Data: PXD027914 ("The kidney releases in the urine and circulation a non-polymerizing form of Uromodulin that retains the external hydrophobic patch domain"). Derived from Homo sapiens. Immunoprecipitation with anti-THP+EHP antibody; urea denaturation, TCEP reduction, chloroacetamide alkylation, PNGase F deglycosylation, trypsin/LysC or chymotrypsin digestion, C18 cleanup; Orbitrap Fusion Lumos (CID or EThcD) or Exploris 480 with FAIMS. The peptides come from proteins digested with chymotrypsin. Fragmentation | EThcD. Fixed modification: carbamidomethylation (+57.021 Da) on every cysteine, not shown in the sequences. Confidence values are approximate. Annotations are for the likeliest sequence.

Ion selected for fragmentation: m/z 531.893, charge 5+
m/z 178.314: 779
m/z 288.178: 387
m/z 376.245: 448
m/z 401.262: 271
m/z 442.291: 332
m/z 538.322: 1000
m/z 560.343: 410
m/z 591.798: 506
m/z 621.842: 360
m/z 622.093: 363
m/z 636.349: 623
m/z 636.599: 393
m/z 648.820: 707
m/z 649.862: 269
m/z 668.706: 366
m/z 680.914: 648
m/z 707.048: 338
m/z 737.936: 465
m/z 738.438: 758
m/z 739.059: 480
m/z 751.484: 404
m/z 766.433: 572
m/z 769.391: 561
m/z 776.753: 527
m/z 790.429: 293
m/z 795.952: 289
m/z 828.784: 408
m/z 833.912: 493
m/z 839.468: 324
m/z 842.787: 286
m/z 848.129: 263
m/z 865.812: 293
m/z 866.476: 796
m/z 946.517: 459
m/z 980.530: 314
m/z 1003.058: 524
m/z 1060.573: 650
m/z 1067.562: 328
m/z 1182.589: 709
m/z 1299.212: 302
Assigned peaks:
mz,ion
288.178,c2
376.245,y7++
401.262,c3
442.291,z4
538.322,c4
560.343,z10++
591.798,c10++
636.349,y17+++
648.820,c11++
668.706,z18+++
680.914,z12++
707.048,z19+++
737.936,z13++
738.438,z13++ isotope
739.059,c19+++
751.484,y7
766.433,c6
769.391,c13++
776.753,c20+++
790.429,z21+++
828.784,c21+++
833.912,c14++
980.530,c8
1067.562,c9
1182.589,c10
Proposed sequence: RNLHDLDVSDNQLERVPPVIRGL [firm, 99%]
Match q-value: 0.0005
Protein's organism: Homo sapiens
Precursor neutral mass: 2654.429 Da